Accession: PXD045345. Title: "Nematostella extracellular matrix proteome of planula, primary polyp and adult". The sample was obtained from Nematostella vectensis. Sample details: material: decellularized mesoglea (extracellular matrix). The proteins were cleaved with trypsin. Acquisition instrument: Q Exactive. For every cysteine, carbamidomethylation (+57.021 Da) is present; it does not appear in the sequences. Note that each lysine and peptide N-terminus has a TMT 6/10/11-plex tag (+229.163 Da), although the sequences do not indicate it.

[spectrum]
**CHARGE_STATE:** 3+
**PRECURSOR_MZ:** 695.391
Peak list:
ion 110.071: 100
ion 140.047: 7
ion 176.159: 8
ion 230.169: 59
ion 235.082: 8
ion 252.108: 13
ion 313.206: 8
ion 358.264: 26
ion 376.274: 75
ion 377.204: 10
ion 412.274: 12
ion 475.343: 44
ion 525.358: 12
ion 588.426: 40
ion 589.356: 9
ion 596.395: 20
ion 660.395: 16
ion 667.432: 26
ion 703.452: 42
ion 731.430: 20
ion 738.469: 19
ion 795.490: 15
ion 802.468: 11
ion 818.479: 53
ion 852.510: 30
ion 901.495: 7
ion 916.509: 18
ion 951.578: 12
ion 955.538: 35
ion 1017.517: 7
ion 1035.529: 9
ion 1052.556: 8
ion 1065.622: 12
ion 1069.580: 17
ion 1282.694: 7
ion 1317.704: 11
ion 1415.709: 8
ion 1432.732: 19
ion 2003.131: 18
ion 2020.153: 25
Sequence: M(ox)VLAAAGGVNHDDLVK (confidence 0.99)
Molecular formula: C85[13C]8H156N22[15N]2O27S
Matched intensity: 88%
Bond coverage: 13 of 15
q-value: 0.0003
Species: Nematostella vectensis
Identified fragments:
Imm-H 110.07
whole tag 230.17
NH internal 252.11
y1-H2O 358.26
y1 376.27
b1 377.20
b2-CH4SO 412.27
y2 475.34
b3-CH4SO 525.36
y3 588.43
b3 589.36
b4-CH4SO 596.40
b4 660.40
b5-CH4SO 667.43
y4 703.45
b5 731.43
b6-CH4SO 738.47
b7-CH4SO 795.49
b6 802.47
y5 818.48
b8-CH4SO 852.51
b8 916.51
b9-CH4SO 951.58
y6 955.54
y7-NH3 1052.56
b10-CH4SO 1065.62
y7 1069.58
y10 1282.69
b12-CH4SO 1317.70
b13-CH4SO 1432.73